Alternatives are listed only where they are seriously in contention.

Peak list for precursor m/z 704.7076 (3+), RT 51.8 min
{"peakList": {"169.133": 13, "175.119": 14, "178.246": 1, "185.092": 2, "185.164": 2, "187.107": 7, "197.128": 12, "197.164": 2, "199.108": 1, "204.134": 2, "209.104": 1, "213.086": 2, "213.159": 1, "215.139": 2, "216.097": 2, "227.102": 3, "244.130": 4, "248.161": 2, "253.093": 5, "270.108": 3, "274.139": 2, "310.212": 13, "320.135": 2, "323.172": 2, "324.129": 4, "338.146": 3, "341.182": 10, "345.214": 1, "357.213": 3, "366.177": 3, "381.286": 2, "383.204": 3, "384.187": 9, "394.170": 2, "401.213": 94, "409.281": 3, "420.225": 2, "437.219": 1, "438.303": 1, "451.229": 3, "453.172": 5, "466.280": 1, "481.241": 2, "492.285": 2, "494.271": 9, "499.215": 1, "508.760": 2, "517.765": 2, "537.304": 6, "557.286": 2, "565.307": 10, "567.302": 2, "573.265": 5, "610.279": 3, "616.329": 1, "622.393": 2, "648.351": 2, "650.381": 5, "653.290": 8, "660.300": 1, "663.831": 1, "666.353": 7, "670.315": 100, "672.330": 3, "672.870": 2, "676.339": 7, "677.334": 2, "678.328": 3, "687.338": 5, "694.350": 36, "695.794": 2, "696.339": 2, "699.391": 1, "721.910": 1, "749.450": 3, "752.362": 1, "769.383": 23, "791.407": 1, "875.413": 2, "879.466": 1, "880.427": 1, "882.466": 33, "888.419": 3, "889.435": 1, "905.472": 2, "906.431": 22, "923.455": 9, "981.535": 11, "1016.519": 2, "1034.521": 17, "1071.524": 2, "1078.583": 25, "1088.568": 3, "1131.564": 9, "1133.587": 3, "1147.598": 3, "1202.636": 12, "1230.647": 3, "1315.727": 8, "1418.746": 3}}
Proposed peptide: KLDHAEPDKPVLVPGDPER
Estimated confidence: very strong, 98%
Modified residues: none
Precursor error: -0.1 ppm
Matched intensity: 81%
Precursor neutral mass: 2111.101 Da
Fragment assignments: 175.119: y(1)+, 401.213: y(3)+, 573.265: y(5)+, 670.315: y(6)+, 769.383: y(7)+, 882.466: y(8)+, 981.535: y(9)+, 1078.583: y(10)+, 357.213: b(3)+, 494.271: b(4)+, 565.307: b(5)+, 694.350: b(6)+, 791.407: b(7)+, 906.431: b(8)+, 1034.521: b(9)+, 517.765: b(9)++, 1230.647: b(11)+, 383.204: y(3)-H2O+, 384.187: y(3)-NH3+, 499.215: y(4)-NH3+, 653.290: y(6)-NH3+, 752.362: y(7)-NH3+, 676.339: b(6)-H2O+, 888.419: b(8)-H2O+, 1016.519: b(9)-H2O+, 508.760: b(9)-H2O++, 557.286: b(10)-H2O++, 666.353: a(6)+, 169.133: int. PV-CO, 185.092: int. PD-CO, 185.164: int. VL-CO, 197.128: int. PV, 199.108: int. EP-CO, 209.104: int. HA, 213.086: int. PD, 213.159: int. VL, 227.102: int. EP, 244.130: int. DK, 253.093: int. DH, 270.108: int. PGD, 310.212: int. PVL, 320.135: int. HAE-H2O, 324.129: int. DHA, 338.146: int. HAE, 341.182: int. PDK, 366.177: int. LDH, 409.281: int. PVLV, 453.172: int. DHAE, 537.304: int. PDKPV, 650.381: int. PDKPVL

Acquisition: The sample: organism: Cuerna striata; material: spermatostyles (pooled from several males); extract: SDS-PAGE gel slice, in-gel tryptic digest; fraction: gel slice 2. Enzyme used for proteolysis: trypsin. The instrument was Orbitrap Fusion Lumos.